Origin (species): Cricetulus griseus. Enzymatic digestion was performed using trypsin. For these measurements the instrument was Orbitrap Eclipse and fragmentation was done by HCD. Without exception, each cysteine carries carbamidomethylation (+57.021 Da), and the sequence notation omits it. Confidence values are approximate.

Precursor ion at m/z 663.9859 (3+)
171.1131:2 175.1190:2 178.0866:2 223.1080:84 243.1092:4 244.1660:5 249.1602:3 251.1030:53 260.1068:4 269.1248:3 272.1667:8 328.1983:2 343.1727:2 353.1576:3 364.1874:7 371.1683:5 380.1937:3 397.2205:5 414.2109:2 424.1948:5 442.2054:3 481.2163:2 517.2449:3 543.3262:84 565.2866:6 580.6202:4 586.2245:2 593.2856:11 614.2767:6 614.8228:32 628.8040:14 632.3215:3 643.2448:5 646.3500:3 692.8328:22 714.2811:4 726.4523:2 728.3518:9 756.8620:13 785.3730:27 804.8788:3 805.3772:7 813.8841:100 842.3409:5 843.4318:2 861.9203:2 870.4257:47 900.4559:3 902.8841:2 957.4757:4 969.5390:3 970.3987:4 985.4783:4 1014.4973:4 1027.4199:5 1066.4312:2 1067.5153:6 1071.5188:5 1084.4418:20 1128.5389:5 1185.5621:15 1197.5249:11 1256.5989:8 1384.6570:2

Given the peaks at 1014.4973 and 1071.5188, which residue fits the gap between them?
Gap 57.0215: glycine (G), residue mass 57.0215.

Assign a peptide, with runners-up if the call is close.
SYLGGGAGAAGGGGGGGGADPGNKK (confidence 0.99)

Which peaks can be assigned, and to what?
LG internal = 171.1131 | a2 = 223.1080 | GGGA internal = 243.1092 | b2 = 251.1030 | PGN internal = 269.1248 | y5(2+) = 272.1667 | b3 = 364.1874 | PGNK internal = 397.2205 | b6-H2O = 517.2449 | y5 = 543.3262 | y23(3+) = 580.6202 | y15(2+) = 593.2856 | y16(2+) = 628.8040 | y18(2+) = 692.8328 | y19(2+) = 728.3518 | y20(2+) = 756.8620 | y21(2+) = 785.3730 | y22-H2O(2+) = 804.8788 | b10 = 805.3772 | y22(2+) = 813.8841 | y9 = 843.4318 | y23-NH3(2+) = 861.9203 | y23(2+) = 870.4257 | y10 = 900.4559 | y11 = 957.4757 | y12 = 1014.4973 | y13 = 1071.5188 | y14 = 1128.5389 | y15 = 1185.5621 | y16 = 1256.5989 | y18 = 1384.6570